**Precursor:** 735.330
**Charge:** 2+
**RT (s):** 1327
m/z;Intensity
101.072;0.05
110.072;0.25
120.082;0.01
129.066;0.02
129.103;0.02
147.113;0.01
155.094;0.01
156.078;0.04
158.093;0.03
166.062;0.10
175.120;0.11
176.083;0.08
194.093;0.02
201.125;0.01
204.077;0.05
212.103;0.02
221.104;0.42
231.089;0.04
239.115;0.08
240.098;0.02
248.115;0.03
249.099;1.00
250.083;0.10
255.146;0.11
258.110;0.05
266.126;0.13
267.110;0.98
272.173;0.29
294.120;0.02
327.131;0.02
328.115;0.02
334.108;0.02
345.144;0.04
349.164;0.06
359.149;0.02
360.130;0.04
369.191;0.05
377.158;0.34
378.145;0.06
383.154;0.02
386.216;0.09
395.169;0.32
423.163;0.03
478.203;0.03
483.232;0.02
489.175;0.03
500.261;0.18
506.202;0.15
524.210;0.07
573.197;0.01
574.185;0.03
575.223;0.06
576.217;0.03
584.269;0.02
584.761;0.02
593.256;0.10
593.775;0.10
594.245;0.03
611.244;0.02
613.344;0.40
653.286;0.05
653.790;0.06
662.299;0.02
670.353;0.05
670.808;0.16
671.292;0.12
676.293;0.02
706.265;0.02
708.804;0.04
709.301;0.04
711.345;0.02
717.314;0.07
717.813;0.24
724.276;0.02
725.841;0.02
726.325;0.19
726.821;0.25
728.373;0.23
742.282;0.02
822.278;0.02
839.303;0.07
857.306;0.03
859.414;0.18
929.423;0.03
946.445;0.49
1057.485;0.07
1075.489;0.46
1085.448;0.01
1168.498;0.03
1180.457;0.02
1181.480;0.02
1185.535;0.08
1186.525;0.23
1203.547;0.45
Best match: EHQESMDINNPR
Est. probability: 99%
Elemental formula: C58H92N20O23S
Share of listed intensity explained: 76%
Source protein: Cytochrome P450 2C19 (CYP2C19, P33261)
Position in protein: 250-261
Precursor neutral mass: 1468.645 Da
Fragment assignments: 175.12 -> y1 | 272.17 -> y2 | 386.22 -> y3 | 500.26 -> y4 | 613.34 -> y5 | 728.37 -> y6 | 859.41 -> y7 | 946.45 -> y8 | 1075.49 -> y9 | 1203.55 -> y10 | 670.81 -> y11²⁺ | 267.11 -> b2 | 395.17 -> b3 | 524.21 -> b4 | 611.24 -> b5 | 742.28 -> b6 | 857.31 -> b7 | 158.09 -> y1-NH3 | 255.15 -> y2-NH3 | 369.19 -> y3-NH3 | 483.23 -> y4-NH3 | 711.35 -> y6-NH3 | 929.42 -> y8-NH3 | 1057.49 -> y9-H2O | 1185.54 -> y10-H2O | 1186.53 -> y10-NH3 | 662.30 -> y11-NH3²⁺ | 249.10 -> b2-H2O | 377.16 -> b3-H2O | 378.15 -> b3-NH3 | 506.20 -> b4-H2O | 724.28 -> b6-H2O | 839.30 -> b7-H2O | 239.12 -> a2 | 726.33 -> p-H2O²⁺ | 726.82 -> p-NH3²⁺ | 212.10 -> internal NP | 240.10 -> internal QE-H2O | 258.11 -> internal QE | 266.13 -> internal HQ | 327.13 -> internal QES-H2O | 334.11 -> internal SMD | 345.14 -> internal QES | 101.07 -> Imm-Q | 110.07 -> Imm-H

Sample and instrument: The sample under study is from Homo sapiens. Conditions of this sample: method: Q Exactive, LC-MS/MS. Proteolytic enzyme: trypsin. The method of fragmentation was HCD.